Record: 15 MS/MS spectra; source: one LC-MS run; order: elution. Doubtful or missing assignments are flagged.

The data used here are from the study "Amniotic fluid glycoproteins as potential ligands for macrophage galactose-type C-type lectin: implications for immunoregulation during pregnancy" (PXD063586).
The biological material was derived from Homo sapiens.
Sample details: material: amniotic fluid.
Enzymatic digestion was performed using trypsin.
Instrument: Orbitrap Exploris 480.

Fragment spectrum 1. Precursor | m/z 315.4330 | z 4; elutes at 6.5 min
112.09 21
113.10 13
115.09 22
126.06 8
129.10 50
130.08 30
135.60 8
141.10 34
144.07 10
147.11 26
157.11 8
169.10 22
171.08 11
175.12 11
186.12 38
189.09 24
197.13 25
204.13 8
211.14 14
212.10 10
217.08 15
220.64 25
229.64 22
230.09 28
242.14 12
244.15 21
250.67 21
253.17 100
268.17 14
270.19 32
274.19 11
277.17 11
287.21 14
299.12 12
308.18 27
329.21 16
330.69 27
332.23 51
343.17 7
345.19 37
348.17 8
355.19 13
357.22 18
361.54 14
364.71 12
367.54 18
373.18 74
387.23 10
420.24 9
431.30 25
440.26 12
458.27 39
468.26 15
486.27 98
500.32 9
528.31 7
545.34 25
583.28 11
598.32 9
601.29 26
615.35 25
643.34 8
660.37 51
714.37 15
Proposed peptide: LRSEIDNVK(+57.02)K (confidence 0.60) / LRSEIDNVKK(+57.02) (confidence 0.15)
Observed mass: 1257.703 Da
Annotation, assuming the first: 147.11 (y1); 332.23 (y2); 431.30 (y3); 545.34 (y4); 660.37 (y5); 330.69 (y5 2+); 387.23 (y6 2+); 270.19 (b2); 357.22 (b3); 486.27 (b4); 528.31 (y4-NH3); 643.34 (y5-NH3); 253.17 (b2-NH3); 468.26 (b4-H2O); 458.27 (a4); 373.18 (RSE internal); 112.09 (imm. R-NH3)

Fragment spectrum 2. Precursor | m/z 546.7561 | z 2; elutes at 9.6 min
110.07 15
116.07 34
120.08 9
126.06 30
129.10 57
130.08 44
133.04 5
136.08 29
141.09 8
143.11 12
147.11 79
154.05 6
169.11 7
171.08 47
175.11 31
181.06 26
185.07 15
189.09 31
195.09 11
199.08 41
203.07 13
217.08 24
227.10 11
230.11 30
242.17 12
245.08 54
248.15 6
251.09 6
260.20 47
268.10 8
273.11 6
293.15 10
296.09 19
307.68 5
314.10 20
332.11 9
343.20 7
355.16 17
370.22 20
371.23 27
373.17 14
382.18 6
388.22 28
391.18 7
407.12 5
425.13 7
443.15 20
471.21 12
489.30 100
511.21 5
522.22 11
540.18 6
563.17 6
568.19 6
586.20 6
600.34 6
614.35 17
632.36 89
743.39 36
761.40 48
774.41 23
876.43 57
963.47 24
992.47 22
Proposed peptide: ESDEE(+14.02)TQIK (confidence 0.85)
Modified residues: methylation on E5
Bond coverage: 7 of 8
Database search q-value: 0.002
Observed mass: 1091.498 Da
Annotation: 147.11 (y1); 260.20 (y2); 489.30 (y4); 632.36 (y5); 761.40 (y6); 876.43 (y7); 963.47 (y8); 217.08 (b2); 332.11 (b3); 371.23 (y3-NH3); 614.35 (y5-H2O); 307.68 (y5-H2O 2+); 743.39 (y6-H2O); 314.10 (b3-H2O); 586.20 (b5-H2O); 189.09 (a2); 230.11 (TQ internal); 273.11 (EE(+14.02) internal); 343.20 (TQI internal); 355.16 (E(+14.02)TQ-H2O internal); 373.17 (E(+14.02)TQ internal)

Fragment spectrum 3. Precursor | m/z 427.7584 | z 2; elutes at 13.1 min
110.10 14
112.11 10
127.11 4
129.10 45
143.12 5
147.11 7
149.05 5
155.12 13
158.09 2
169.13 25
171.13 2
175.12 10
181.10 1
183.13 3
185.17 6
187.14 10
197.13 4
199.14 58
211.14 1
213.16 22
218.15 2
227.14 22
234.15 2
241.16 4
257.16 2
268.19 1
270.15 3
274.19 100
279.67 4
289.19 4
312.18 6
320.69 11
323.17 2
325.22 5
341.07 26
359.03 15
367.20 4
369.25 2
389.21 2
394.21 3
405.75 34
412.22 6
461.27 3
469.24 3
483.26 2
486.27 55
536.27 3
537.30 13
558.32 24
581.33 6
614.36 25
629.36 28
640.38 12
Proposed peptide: (+26.02)-TIKPDVR (confidence 0.85)
Modified residues: an acetaldehyde adduct on the N-terminus
Bond coverage: 5 of 6
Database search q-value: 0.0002
Observed mass: 853.502 Da
Annotation: 175.12 (y1); 274.19 (y2); 389.21 (y3); 486.27 (y4); 614.36 (y5); 241.16 (b2); 369.25 (b3); 581.33 (b5); 158.09 (y1-NH3); 257.16 (y2-NH3); 469.24 (y4-NH3)

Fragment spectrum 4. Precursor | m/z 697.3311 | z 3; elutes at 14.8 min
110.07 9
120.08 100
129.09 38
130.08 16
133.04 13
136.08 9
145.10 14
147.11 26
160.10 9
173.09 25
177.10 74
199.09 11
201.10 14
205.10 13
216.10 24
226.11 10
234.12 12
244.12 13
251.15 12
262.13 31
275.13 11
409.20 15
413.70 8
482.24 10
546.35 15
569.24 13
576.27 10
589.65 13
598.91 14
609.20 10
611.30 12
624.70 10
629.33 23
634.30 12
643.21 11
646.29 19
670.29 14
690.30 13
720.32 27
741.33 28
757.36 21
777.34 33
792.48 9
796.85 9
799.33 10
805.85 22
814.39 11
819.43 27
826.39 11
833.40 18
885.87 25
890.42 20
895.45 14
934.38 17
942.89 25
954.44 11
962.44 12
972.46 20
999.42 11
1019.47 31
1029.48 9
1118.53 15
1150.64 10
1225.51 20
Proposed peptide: IHSGSFQSQVELSNDQE(+57.02)K (confidence 0.40) / IHSGSFQSQVELSND(+57.02)QEK (confidence 0.30)
Observed mass: 2088.971 Da
Annotation, assuming the first: 147.11 (y1); 576.27 (y4); 690.30 (y5); 777.34 (y6); 890.42 (y7); 1019.47 (y8); 1118.53 (y9); 251.15 (b2); 482.24 (b5); 757.36 (b7); 972.46 (b9); 826.39 (b8-H2O); 413.70 (b8-H2O 2+); 954.44 (b9-H2O); 110.07 (imm. H); 120.08 (imm. F)

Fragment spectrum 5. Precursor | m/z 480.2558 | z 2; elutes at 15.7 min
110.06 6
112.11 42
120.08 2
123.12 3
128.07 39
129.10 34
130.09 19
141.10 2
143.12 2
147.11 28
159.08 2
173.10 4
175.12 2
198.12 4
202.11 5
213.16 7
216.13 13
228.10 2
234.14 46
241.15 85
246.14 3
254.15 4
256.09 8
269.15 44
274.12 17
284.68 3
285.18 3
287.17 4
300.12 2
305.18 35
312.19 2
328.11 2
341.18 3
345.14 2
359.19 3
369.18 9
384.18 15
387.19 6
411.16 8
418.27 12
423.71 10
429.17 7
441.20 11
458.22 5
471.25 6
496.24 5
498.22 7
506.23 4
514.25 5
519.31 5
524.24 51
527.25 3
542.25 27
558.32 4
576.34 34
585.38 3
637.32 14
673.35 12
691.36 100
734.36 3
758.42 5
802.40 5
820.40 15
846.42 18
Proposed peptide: (+26.02)-IEDGTLASK (confidence 0.90)
Modified residues: an acetaldehyde adduct on the N-terminus
Bond coverage: 8 of 8
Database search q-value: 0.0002
Observed mass: 958.497 Da
Annotation: 147.11 (y1); 234.14 (y2); 305.18 (y3); 418.27 (y4); 519.31 (y5); 576.34 (y6); 691.36 (y7); 820.40 (y8); 269.15 (b2); 384.18 (b3); 441.20 (b4); 542.25 (b5); 130.09 (y1-NH3); 216.13 (y2-H2O); 287.17 (y3-H2O); 558.32 (y6-H2O); 673.35 (y7-H2O); 802.40 (y8-H2O); 524.24 (b5-H2O); 637.32 (b6-H2O); 112.11 (a1); 241.15 (a2); 514.25 (a5); 471.25 (parent-H2O 2+); 159.08 (GT internal); 387.19 (DGTL internal)

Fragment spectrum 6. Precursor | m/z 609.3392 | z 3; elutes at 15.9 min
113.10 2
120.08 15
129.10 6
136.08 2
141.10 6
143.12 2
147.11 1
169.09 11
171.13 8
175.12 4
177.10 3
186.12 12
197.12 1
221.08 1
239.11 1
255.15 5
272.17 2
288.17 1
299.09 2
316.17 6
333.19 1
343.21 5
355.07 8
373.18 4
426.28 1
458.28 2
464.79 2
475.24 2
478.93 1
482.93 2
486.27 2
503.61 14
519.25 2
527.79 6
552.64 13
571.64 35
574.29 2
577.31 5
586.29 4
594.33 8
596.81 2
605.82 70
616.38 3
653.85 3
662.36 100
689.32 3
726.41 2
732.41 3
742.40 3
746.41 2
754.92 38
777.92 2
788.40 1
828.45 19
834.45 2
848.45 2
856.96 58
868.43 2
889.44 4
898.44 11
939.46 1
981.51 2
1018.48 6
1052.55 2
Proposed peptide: IGFK(+57.02)LGVRPSQGGEAPR (confidence 0.75)
Observed mass: 1824.996 Da
Annotation: 175.12 (y1); 272.17 (y2); 343.21 (y3); 586.29 (y6); 898.44 (y9); 577.31 (y11 2+); 605.82 (y12 2+); 662.36 (y13 2+); 754.92 (y14 2+); 503.61 (y14 3+); 828.45 (y15 2+); 552.64 (y15 3+); 856.96 (y16 2+); 571.64 (y16 3+); 616.38 (b5); 464.79 (b8 2+); 742.40 (b14 2+); 777.92 (b15 2+); 255.15 (y2-NH3); 596.81 (y12-H2O 2+); 653.85 (y13-NH3 2+); 746.41 (y14-NH3 2+); 848.45 (y16-NH3 2+); 486.27 (b4-NH3); 143.12 (a2); 333.19 (FK(+57.02) internal); 426.28 (LGVR internal); 120.08 (imm. F)

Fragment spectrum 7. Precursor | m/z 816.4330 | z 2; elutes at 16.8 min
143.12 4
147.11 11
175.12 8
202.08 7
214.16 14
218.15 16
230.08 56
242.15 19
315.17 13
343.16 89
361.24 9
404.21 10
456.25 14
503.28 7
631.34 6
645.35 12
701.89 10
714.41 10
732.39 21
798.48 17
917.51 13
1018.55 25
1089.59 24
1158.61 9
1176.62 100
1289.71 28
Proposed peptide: NDLISATK(+57.02)TQVADAK (confidence 0.90)
Modified residues: carbamidomethylation on K8
Bond coverage: 12 of 14
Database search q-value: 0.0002
Observed mass: 1630.851 Da
Annotation: 147.11 (y1); 218.15 (y2); 404.21 (y4); 503.28 (y5); 631.34 (y6); 732.39 (y7); 917.51 (y8); 1018.55 (y9); 1089.59 (y10); 1176.62 (y11); 1289.71 (y12); 645.35 (y12 2+); 230.08 (b2); 343.16 (b3); 456.25 (b4); 1158.61 (y11-H2O); 202.08 (a2); 315.17 (a3)

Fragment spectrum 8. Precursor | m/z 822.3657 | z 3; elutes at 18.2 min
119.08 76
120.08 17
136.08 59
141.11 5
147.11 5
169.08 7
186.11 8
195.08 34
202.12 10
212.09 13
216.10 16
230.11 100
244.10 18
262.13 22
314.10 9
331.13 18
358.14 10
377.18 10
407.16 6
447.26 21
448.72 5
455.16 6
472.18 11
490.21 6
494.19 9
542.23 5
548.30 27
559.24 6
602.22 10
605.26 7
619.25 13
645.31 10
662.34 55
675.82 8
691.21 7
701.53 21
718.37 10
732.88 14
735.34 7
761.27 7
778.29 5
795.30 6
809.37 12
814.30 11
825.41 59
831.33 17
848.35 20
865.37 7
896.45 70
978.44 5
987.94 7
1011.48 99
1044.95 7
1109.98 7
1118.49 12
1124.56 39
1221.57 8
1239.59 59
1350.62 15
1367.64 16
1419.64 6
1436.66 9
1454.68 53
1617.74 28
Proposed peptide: TQFNNNEYSQDLDAYNTK(+57.02)DK (confidence 0.60) / TQFNNNEYSQDLDAYNTKD(+57.02)K (confidence 0.10)
Observed mass: 2464.075 Da
Annotation, assuming the first: 147.11 (y1); 447.26 (y3); 548.30 (y4); 662.34 (y5); 825.41 (y6); 896.45 (y7); 448.72 (y7 2+); 1011.48 (y8); 1124.56 (y9); 1239.59 (y10); 1367.64 (y11); 1454.68 (y12); 1617.74 (y13); 809.37 (y13 2+); 987.94 (y16 2+); 1044.95 (y17 2+); 1118.49 (y18 2+); 230.11 (b2); 377.18 (b3); 848.35 (b7); 1221.57 (y10-H2O); 1350.62 (y11-NH3); 1436.66 (y12-H2O); 1109.98 (y18-NH3 2+); 831.33 (b7-NH3); 202.12 (a2); 216.10 (SQ internal); 331.13 (SQD internal); 358.14 (NNE internal); 407.16 (NEY internal); 472.18 (NNNE internal); 490.21 (FNNN internal); 494.19 (NEYS internal); 120.08 (imm. F); 136.08 (imm. Y)

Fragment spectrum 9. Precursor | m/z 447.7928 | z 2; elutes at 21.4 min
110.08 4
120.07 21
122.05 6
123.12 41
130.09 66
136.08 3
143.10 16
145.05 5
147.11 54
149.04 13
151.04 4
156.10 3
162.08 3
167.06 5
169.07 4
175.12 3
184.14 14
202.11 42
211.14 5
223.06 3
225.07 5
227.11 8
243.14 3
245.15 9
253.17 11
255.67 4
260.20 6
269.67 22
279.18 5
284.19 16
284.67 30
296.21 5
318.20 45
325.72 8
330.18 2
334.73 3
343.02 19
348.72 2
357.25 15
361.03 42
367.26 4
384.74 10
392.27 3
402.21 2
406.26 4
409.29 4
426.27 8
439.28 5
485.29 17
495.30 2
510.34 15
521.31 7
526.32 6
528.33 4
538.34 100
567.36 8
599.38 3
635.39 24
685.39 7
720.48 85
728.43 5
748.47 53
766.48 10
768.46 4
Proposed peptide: (+26.02)-LRLEPLK (confidence 0.85)
Modified residues: an acetaldehyde adduct on the N-terminus
Bond coverage: 5 of 6
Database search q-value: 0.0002
Observed mass: 893.571 Da
Annotation: 147.11 (y1); 260.20 (y2); 357.25 (y3); 599.38 (y5); 296.21 (b2); 409.29 (b3); 538.34 (b4); 269.67 (b4 2+); 635.39 (b5); 318.20 (b5 2+); 748.47 (b6); 130.09 (y1-NH3); 279.18 (b2-NH3); 392.27 (b3-NH3); 521.31 (b4-NH3); 510.34 (a4); 720.48 (a6); 439.28 (parent-NH3 2+); 211.14 (PL internal)

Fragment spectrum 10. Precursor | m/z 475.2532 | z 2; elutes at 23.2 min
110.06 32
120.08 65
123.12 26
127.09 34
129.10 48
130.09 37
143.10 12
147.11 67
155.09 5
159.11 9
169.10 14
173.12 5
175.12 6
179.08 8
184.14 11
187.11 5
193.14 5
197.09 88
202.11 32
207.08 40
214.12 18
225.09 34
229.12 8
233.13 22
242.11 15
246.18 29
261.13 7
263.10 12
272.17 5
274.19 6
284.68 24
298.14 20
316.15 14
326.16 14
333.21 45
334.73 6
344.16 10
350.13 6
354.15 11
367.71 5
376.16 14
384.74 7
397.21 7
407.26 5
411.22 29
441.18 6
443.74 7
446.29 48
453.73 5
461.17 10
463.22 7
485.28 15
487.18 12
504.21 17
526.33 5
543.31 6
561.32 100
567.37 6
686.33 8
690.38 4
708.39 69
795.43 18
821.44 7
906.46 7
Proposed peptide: (+26.02)-QSFDLSVK (confidence 0.85)
Modified residues: an acetaldehyde adduct on the N-terminus
Bond coverage: 7 of 7
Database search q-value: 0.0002
Observed mass: 948.492 Da
Annotation: 147.11 (y1); 246.18 (y2); 333.21 (y3); 446.29 (y4); 561.32 (y5); 708.39 (y6); 795.43 (y7); 242.11 (b2); 504.21 (b4); 130.09 (y1-NH3); 543.31 (y5-H2O); 690.38 (y6-H2O); 225.09 (b2-NH3); 487.18 (b4-NH3); 127.09 (a1); 214.12 (a2); 169.10 (SV-H2O internal); 187.11 (SV internal); 263.10 (FD internal); 298.14 (DLS-H2O internal); 316.15 (DLS internal); 350.13 (SFD internal); 463.22 (SFDL internal); 120.08 (imm. F)

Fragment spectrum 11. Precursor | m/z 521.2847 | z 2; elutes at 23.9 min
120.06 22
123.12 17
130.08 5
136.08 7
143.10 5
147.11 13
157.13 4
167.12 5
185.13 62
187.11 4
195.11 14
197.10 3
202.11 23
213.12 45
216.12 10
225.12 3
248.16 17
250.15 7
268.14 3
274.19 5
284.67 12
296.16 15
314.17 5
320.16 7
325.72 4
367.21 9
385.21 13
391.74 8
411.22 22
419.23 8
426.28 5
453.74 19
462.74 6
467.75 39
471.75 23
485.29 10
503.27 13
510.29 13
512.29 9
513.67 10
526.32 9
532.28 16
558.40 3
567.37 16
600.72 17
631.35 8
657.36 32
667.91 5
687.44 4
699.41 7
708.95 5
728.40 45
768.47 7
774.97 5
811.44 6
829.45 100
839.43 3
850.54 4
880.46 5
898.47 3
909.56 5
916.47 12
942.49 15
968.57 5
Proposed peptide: (+26.02)-VSTAFVYTK (confidence 0.85)
Modified residues: an acetaldehyde adduct on the N-terminus
Bond coverage: 8 of 8
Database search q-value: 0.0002
Observed mass: 1040.555 Da
Annotation: 147.11 (y1); 248.16 (y2); 411.22 (y3); 510.29 (y4); 657.36 (y5); 728.40 (y6); 829.45 (y7); 916.47 (y8); 213.12 (b2); 314.17 (b3); 385.21 (b4); 532.28 (b5); 631.35 (b6); 130.08 (y1-NH3); 811.44 (y7-H2O); 898.47 (y8-H2O); 195.11 (b2-H2O); 296.16 (b3-H2O); 185.13 (a2); 512.29 (parent-H2O 2+); 320.16 (TAF internal); 419.23 (TAFV internal); 136.08 (imm. Y)

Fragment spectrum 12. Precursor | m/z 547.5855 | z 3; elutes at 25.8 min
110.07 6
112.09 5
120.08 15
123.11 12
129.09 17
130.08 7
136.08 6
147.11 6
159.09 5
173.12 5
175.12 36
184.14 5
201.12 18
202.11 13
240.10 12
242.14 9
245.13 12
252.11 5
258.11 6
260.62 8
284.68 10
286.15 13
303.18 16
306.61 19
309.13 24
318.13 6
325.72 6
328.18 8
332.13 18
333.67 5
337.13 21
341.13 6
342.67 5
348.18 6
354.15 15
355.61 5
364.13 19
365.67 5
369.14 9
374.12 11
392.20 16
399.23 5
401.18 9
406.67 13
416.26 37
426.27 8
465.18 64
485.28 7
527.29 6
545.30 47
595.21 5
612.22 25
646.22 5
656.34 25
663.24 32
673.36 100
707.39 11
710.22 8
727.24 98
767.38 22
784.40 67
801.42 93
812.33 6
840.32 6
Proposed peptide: (+42.01)-MYQM(+15.99)DIQQELQR (confidence 0.85)
Modified residues: acetylation on the N-terminus and oxidation on M4
Bond coverage: 9 of 11
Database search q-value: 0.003
Observed mass: 1639.735 Da
Annotation: 175.12 (y1); 303.18 (y2); 416.26 (y3); 545.30 (y4); 673.36 (y5); 801.42 (y6); 465.18 (b3); 612.22 (b4); 727.24 (b5); 840.32 (b6); 399.23 (y3-NH3); 527.29 (y4-H2O); 656.34 (y5-NH3); 328.18 (y5-H2O 2+); 784.40 (y6-NH3); 392.20 (y6-H2O 2+); 663.24 (b5-CH4SO); 710.22 (b5-NH3); 309.13 (a2); 812.33 (a6); 136.08 (imm. Y)

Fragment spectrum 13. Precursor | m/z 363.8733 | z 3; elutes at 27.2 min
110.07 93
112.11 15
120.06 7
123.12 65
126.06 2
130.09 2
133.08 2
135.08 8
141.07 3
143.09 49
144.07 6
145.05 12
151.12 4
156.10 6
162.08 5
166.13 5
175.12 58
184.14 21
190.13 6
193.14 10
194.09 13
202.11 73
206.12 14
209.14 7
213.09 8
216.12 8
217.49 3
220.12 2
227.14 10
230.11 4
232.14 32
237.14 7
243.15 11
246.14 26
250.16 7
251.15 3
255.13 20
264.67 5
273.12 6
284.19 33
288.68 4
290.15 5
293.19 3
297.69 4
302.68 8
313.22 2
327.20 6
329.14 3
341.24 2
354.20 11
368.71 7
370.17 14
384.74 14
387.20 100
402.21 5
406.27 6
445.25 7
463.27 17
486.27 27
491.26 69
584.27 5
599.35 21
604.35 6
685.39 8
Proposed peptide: (+26.02)-IDVHLVPDR (confidence 0.90)
Modified residues: an acetaldehyde adduct on the N-terminus
Bond coverage: 7 of 8
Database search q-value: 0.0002
Observed mass: 1088.598 Da
Annotation: 175.12 (y1); 290.15 (y2); 387.20 (y3); 486.27 (y4); 599.35 (y5); 368.71 (y6 2+); 255.13 (b2); 354.20 (b3); 491.26 (b4); 246.14 (b4 2+); 604.35 (b5); 302.68 (b5 2+); 273.12 (y2-NH3); 370.17 (y3-NH3); 227.14 (a2); 463.27 (a4); 209.14 (VH-CO internal); 237.14 (VH internal); 251.15 (HL internal); 110.07 (imm. H)

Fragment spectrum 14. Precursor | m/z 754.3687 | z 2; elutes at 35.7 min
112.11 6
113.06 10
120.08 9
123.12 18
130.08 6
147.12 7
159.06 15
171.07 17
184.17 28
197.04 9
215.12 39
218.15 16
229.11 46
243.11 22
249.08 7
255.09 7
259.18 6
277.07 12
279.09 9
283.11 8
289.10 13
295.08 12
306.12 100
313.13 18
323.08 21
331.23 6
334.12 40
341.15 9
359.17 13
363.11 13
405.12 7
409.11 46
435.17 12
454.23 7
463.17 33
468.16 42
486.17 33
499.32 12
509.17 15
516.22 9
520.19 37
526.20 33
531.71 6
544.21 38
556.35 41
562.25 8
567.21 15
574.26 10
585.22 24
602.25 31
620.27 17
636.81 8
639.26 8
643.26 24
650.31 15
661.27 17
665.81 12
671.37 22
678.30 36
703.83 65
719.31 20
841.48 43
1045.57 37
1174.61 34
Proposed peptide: (+26.02)-C(+57.02)FEGFGIDGPAIAK (confidence 0.90)
Modified residues: an acetaldehyde adduct on the N-terminus and carbamidomethylation on C1
Bond coverage: 10 of 13
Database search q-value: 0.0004
Observed mass: 1506.723 Da
Annotation: 147.12 (y1); 218.15 (y2); 331.23 (y3); 499.32 (y5); 556.35 (y6); 671.37 (y7); 841.48 (y9); 1045.57 (y11); 1174.61 (y12); 334.12 (b2); 463.17 (b3); 520.19 (b4); 130.08 (y1-NH3); 159.06 (a1); 435.17 (a3); 341.15 (DGPA internal); 120.08 (imm. F)

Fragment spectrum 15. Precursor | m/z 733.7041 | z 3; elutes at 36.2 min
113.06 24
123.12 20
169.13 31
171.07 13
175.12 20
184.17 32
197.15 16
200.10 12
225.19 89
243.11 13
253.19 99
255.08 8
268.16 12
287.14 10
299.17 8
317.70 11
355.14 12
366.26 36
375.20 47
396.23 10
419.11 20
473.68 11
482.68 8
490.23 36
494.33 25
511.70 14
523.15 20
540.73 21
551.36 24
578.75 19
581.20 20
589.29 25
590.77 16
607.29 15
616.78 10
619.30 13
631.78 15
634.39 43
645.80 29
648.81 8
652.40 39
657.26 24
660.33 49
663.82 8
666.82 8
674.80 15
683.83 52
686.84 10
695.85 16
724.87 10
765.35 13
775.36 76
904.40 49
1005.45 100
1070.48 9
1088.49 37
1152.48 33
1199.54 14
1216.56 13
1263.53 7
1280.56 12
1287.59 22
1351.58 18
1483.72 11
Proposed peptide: (+26.02)-ILLQGTPVAQM(+15.99)TEDAVDAER (confidence 0.85)
Modified residues: an acetaldehyde adduct on the N-terminus and oxidation on M11
Bond coverage: 14 of 19
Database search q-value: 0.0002
Observed mass: 2198.090 Da
Annotation: 175.12 (y1); 375.20 (y3); 490.23 (y4); 589.29 (y5); 660.33 (y6); 775.36 (y7); 904.40 (y8); 1005.45 (y9); 1152.48 (y10); 1351.58 (y12); 253.19 (b2); 494.33 (b4); 551.36 (b5); 652.40 (b6); 287.14 (y2-NH3); 1088.49 (y10-CH4SO); 1263.53 (y11-NH3); 631.78 (y11-H2O 2+); 1287.59 (y12-CH4SO); 765.35 (y14-H2O 2+); 634.39 (b6-H2O); 200.10 (AQ internal); 299.17 (LQG internal); 396.23 (PVAQ internal)